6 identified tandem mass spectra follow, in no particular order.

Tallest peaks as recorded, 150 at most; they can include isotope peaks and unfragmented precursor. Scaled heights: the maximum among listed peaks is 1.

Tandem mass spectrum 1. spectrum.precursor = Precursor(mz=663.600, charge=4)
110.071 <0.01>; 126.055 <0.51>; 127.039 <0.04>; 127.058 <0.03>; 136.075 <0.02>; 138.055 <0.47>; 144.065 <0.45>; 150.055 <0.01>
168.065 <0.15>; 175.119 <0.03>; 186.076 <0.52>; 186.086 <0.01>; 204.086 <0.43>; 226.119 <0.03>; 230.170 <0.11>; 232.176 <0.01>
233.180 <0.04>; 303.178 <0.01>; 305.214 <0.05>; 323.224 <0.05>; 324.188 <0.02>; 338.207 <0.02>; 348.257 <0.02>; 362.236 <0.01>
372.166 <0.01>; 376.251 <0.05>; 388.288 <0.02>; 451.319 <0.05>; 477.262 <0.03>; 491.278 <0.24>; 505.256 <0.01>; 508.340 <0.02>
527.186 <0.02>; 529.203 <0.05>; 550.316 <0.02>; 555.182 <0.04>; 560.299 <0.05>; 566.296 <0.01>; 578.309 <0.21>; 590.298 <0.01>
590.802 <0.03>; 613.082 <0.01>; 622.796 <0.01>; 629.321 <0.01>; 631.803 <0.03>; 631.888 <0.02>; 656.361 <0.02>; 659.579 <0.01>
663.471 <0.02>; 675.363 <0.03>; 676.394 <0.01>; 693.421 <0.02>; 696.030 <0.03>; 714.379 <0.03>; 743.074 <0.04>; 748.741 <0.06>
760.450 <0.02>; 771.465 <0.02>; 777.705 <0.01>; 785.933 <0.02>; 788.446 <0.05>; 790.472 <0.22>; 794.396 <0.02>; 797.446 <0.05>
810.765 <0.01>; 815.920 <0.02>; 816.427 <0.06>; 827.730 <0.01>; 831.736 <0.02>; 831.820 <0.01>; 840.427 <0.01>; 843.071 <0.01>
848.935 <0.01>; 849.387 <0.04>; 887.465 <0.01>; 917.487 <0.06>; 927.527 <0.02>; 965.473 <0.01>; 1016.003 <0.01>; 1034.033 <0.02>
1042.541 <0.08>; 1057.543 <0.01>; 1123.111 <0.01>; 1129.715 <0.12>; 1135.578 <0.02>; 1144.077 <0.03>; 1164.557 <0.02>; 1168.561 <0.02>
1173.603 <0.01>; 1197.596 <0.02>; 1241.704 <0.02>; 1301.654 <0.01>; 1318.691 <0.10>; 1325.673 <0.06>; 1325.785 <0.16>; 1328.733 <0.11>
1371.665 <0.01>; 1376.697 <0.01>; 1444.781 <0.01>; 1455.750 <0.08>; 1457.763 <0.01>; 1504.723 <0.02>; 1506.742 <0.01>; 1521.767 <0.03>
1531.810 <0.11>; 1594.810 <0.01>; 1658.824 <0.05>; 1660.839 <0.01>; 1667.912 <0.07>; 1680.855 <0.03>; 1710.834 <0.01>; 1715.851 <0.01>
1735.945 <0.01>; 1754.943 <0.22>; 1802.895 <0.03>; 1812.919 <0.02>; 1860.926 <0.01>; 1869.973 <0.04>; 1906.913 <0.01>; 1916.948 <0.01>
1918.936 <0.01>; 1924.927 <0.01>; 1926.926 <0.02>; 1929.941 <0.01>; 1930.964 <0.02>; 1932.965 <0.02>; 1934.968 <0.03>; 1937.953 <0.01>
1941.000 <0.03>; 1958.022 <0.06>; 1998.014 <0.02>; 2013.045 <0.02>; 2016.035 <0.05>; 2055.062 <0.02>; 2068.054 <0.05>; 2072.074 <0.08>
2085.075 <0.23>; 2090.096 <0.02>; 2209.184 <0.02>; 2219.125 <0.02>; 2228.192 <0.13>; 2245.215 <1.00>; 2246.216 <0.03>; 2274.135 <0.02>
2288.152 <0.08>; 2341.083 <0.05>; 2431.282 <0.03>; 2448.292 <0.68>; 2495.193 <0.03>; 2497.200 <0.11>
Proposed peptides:
#1 (+304.21)-ADSPLESGTRHPQGGK(+304.21) + O-linked sugar of composition HexNAc2 (+406.159 Da) (site open) [90%]
Peak annotations:
| m/z | ion |
|---|---|
| 138.055 | HexNAc fragment oxonium |
| 144.065 | HexNAc fragment oxonium |
| 168.065 | HexNAc-2H2O oxonium |
| 186.076 | HexNAc-H2O oxonium |
| 186.086 | int QG |
| 204.086 | HexNAc oxonium |
| 226.119 | int PQ |
| 305.214 | intact tag |
| 348.257 | a1 |
| 376.251 | b1 |
| 451.319 | y1 |
| 491.278 | b2 |
| 508.340 | y2 |
| 550.316 | a3 |
| 560.299 | b3-H2O |
| 578.309 | b3 |
| 656.361 | y10-NH3²⁺ |
| 675.363 | b4 |
| 693.421 | y4 |
| 760.450 | a5 |
| 785.933 | y12²⁺ |
| 788.446 | b5 |
| 790.472 | y5 |
| 917.487 | b6 |
| 927.527 | y6 |
| 1241.704 | y9 |
| 1318.691 | b10 |
| 1328.733 | y10 |
| 1455.750 | b11 |
| 1667.912 | y13 |
| 1680.855 | b13 |
| 1754.943 | y14 |
| 1869.973 | y15 |
| 2245.215 | Y0 |
| 2246.216 | Y0 iso1 |
| 2448.292 | Y1 |

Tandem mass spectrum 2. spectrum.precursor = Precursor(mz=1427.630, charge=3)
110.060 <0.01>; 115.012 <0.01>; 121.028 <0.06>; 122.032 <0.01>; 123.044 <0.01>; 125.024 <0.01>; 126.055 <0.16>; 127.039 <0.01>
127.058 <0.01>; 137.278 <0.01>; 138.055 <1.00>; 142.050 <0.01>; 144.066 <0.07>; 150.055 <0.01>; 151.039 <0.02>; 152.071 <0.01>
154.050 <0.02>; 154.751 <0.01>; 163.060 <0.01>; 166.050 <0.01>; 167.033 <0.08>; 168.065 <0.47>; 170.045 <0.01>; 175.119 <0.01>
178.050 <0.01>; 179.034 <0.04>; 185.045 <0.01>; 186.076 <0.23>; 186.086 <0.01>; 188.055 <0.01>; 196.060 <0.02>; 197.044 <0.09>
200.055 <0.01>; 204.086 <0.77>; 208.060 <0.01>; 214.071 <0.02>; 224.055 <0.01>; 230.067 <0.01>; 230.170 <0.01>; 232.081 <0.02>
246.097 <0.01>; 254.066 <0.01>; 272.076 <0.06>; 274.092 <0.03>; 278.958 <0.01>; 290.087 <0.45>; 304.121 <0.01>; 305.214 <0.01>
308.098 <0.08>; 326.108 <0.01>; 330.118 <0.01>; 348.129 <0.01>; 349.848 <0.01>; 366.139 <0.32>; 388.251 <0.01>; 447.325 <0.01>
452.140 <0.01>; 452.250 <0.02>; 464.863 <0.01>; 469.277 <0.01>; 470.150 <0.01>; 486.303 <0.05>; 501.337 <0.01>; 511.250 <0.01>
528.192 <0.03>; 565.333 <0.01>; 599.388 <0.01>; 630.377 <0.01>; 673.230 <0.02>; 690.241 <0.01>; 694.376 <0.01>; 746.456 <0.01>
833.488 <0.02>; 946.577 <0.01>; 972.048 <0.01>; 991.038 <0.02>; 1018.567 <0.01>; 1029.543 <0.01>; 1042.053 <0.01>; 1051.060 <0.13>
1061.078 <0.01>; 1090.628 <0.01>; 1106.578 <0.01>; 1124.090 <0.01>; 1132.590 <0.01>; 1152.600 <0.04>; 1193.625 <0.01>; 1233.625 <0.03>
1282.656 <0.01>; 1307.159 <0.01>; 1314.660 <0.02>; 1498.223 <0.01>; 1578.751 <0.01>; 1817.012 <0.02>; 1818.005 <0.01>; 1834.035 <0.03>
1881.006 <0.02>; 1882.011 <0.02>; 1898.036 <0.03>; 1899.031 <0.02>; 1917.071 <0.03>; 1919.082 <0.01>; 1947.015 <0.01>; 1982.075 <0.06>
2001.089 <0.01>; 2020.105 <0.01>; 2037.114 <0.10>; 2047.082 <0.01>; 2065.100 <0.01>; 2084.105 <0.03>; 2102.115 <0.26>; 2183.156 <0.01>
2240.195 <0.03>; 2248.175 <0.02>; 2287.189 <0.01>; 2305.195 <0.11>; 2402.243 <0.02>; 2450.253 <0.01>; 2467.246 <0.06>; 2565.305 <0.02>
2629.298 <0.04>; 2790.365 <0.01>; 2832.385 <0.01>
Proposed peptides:
#1 (+304.21)-M(+15.99)IENGSLSFLPTLR plus an N-glycan near 2383 Da; its composition is open [90%]
Peak annotations:
| m/z | ion |
|---|---|
| 138.055 | HexNAc fragment oxonium |
| 144.066 | HexNAc fragment oxonium |
| 168.065 | HexNAc-2H2O oxonium |
| 175.119 | y1 |
| 186.076 | HexNAc-H2O oxonium |
| 204.086 | HexNAc oxonium |
| 290.087 | NeuGc-H2O oxonium |
| 305.214 | intact tag |
| 308.098 | NeuGc oxonium |
| 366.139 | HexHexNAc oxonium |
| 452.250 | b1 |
| 486.303 | y4 |
| 501.337 | b2-CH4SO |
| 528.192 | Hex2HexNAc oxonium |
| 599.388 | y5 |
| 630.377 | b3-CH4SO |
| 694.376 | b3 |
| 833.488 | y7 |
| 1051.060 | Y1²⁺ |
| 1152.600 | b8 |
| 1233.625 | Y3²⁺ |
| 1314.660 | Y4²⁺ |
| 1898.036 | Y0 |
| 1899.031 | Y0 iso1 |

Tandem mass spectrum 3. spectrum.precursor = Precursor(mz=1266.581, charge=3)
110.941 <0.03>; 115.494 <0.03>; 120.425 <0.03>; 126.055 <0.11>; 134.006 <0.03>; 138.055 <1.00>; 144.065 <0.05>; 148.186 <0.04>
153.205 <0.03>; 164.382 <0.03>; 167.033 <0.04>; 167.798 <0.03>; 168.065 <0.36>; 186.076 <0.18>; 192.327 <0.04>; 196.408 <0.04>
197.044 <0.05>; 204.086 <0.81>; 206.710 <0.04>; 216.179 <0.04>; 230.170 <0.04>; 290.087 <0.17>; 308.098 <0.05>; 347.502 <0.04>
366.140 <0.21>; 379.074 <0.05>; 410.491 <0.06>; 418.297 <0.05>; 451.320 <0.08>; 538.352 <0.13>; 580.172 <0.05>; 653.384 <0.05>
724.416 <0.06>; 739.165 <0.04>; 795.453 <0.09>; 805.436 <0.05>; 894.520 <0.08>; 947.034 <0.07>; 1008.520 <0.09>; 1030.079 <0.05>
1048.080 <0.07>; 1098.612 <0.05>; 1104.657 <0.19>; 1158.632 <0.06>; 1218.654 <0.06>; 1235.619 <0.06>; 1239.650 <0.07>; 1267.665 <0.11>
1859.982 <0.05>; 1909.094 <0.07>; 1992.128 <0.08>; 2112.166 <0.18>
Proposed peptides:
#1 (+304.21)-LN(+1888.65)GTDPIVAADSK(+304.21) [90%]
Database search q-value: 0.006
Order not fixed by the main ion series: N2-D5, P6-I7
Peak annotations:
| m/z | ion |
|---|---|
| 138.055 | HexNAc fragment oxonium |
| 144.065 | HexNAc fragment oxonium |
| 168.065 | HexNAc-2H2O oxonium |
| 186.076 | HexNAc-H2O oxonium |
| 204.086 | HexNAc oxonium |
| 290.087 | NeuGc-H2O oxonium |
| 308.098 | NeuGc oxonium |
| 366.140 | HexHexNAc oxonium |
| 418.297 | b1 |
| 451.320 | y1 |
| 538.352 | y2 |
| 653.384 | y3 |
| 724.416 | y4 |
| 795.453 | y5 |
| 805.436 | b5 |
| 894.520 | y6 |
| 1104.657 | y8 |
| 1909.094 | Y0 |
| 2112.166 | Y1 |

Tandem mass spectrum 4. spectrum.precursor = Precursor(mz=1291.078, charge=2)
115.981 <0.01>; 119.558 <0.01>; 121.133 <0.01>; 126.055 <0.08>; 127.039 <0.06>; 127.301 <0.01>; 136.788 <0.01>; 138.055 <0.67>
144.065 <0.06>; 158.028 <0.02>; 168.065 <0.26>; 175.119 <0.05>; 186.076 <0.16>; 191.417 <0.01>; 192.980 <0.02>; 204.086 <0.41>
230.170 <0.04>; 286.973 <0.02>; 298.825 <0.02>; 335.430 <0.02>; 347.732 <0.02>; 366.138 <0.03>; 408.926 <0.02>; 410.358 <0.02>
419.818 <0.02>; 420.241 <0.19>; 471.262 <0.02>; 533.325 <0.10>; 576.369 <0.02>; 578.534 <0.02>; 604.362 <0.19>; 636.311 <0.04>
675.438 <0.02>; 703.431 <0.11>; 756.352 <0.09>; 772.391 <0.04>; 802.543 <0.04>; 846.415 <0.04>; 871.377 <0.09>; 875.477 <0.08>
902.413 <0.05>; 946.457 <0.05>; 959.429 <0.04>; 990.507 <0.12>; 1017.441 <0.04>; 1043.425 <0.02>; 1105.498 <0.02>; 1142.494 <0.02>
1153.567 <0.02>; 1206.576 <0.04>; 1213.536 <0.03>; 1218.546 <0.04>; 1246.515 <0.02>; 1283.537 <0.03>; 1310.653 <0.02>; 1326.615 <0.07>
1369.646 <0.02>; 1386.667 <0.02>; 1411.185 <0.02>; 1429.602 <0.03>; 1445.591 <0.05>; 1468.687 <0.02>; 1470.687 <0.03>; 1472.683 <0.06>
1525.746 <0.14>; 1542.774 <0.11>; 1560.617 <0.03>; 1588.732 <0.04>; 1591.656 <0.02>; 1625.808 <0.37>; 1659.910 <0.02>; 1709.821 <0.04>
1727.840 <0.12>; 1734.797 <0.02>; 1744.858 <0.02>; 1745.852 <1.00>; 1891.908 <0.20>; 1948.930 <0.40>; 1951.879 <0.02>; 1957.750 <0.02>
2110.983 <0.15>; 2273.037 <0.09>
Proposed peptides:
#1 (+304.21)-DLAVGDDYTN(+1038.38)R [90%]
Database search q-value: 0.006
Order not fixed by the main ion series: G5-D6, T9-N10
Peak annotations:
| m/z | ion |
|---|---|
| 138.055 | HexNAc fragment oxonium |
| 144.065 | HexNAc fragment oxonium |
| 168.065 | HexNAc-2H2O oxonium |
| 175.119 | y1 |
| 186.076 | HexNAc-H2O oxonium |
| 204.086 | HexNAc oxonium |
| 366.138 | HexHexNAc oxonium |
| 420.241 | b1 |
| 533.325 | b2 |
| 576.369 | a3 |
| 604.362 | b3 |
| 675.438 | a4 |
| 703.431 | b4 |
| 875.477 | b6 |
| 946.457 | Y1+Fuc²⁺ |
| 990.507 | b7 |
| 1153.567 | b8 |
| 1542.774 | Y0 |
| 1745.852 | Y1 |
| 1891.908 | Y1+Fuc |
| 1948.930 | Y2 |
| 2110.983 | Y3 |
| 2273.037 | Y4 |

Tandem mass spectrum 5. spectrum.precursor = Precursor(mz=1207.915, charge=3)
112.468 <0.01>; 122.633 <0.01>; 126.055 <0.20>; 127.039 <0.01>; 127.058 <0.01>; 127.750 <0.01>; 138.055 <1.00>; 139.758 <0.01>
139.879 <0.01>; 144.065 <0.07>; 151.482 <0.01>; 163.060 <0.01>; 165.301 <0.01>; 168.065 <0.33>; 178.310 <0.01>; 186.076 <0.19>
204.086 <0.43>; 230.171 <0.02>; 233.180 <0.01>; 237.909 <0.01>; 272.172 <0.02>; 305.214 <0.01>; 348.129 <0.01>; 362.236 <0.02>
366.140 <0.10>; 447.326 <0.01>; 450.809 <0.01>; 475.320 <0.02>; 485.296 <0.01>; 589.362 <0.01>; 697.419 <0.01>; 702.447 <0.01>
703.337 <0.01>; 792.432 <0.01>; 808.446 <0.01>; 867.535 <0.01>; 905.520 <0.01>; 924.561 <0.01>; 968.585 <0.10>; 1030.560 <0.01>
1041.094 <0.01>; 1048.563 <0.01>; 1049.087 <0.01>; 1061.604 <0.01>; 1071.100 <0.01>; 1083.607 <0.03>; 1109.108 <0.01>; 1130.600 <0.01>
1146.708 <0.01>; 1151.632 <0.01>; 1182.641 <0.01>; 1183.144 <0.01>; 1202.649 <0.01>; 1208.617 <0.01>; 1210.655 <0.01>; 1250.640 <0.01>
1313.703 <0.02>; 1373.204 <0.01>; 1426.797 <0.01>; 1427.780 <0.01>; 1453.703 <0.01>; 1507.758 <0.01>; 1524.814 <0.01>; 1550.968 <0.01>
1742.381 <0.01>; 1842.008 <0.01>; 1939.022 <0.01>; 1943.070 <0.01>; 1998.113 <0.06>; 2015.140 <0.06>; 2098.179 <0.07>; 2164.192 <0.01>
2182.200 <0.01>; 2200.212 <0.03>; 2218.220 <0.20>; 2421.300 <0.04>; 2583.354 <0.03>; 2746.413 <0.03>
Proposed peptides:
#1 (+304.21)-GLNLTEDTYK(+304.21)PR carrying about 1607 Da of N-glycan of unsettled composition [90%]
Peak annotations:
| m/z | ion |
|---|---|
| 138.055 | HexNAc fragment oxonium |
| 144.065 | HexNAc fragment oxonium |
| 168.065 | HexNAc-2H2O oxonium |
| 186.076 | HexNAc-H2O oxonium |
| 204.086 | HexNAc oxonium |
| 272.172 | y2 |
| 305.214 | intact tag |
| 362.236 | b1 |
| 366.140 | HexHexNAc oxonium |
| 447.326 | a2 |
| 475.320 | b2 |
| 697.419 | int TYK(+304.21) |
| 968.585 | y5 |
| 1083.607 | y6 |
| 1313.703 | y8 |
| 2015.140 | Y0 |
| 2218.220 | Y1 |
| 2421.300 | Y2 |
| 2583.354 | Y3 |

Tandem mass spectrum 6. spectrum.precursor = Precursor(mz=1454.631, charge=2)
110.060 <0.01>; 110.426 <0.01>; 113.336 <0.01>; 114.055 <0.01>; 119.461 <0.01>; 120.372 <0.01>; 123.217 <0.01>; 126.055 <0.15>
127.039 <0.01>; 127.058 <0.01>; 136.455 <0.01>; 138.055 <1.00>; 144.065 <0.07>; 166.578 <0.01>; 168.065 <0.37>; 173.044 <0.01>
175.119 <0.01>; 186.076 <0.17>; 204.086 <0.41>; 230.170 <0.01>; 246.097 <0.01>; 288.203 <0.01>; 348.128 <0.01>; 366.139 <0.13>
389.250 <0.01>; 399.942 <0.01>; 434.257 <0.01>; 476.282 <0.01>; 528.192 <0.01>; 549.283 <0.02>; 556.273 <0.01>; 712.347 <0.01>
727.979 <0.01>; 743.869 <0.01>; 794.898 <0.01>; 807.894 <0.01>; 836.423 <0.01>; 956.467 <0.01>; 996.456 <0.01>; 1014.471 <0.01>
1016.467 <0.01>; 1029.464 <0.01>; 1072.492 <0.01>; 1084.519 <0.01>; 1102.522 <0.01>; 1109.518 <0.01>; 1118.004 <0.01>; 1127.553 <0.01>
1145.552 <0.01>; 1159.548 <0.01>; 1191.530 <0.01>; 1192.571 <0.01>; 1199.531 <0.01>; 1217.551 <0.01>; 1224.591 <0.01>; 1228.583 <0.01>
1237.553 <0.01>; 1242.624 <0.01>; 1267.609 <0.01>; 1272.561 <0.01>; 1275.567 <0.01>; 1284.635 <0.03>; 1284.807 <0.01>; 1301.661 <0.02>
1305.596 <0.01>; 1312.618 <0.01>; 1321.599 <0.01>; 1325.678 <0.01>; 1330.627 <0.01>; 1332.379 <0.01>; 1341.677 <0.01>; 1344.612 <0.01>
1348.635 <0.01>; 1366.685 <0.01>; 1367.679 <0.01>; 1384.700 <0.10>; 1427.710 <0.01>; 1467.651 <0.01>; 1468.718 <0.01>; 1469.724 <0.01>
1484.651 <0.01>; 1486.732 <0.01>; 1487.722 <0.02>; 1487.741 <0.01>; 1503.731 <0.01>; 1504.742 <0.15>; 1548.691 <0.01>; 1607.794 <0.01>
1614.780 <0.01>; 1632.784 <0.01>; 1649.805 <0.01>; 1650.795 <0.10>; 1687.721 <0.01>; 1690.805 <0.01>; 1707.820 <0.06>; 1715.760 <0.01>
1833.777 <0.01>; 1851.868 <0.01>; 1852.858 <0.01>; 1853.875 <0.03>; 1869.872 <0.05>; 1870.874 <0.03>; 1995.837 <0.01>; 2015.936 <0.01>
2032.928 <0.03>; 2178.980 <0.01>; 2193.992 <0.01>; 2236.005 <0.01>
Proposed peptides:
#1 (+304.21)-EDYN(+1606.59)STLR [90%]
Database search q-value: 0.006
Order not fixed by the main ion series: E1-D2, Y3-L7
Peak annotations:
| m/z | ion |
|---|---|
| 138.055 | HexNAc fragment oxonium |
| 144.065 | HexNAc fragment oxonium |
| 168.065 | HexNAc-2H2O oxonium |
| 175.119 | y1 |
| 186.076 | HexNAc-H2O oxonium |
| 204.086 | HexNAc oxonium |
| 366.139 | HexHexNAc oxonium |
| 549.283 | b2 |
| 1016.467 | Y4²⁺ |
| 1301.661 | Y0 |
| 1504.742 | Y1 |
| 1650.795 | Y1+Fuc |
| 1707.820 | Y2 |
| 1853.875 | Y2+Fuc |
| 1869.872 | Y3 |
| 1870.874 | Y3 iso1 |

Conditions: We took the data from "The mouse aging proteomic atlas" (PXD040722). The origin of the sample is Mus musculus. Peptides were produced with trypsin as the protease. Spectrometer: Orbitrap Fusion Lumos.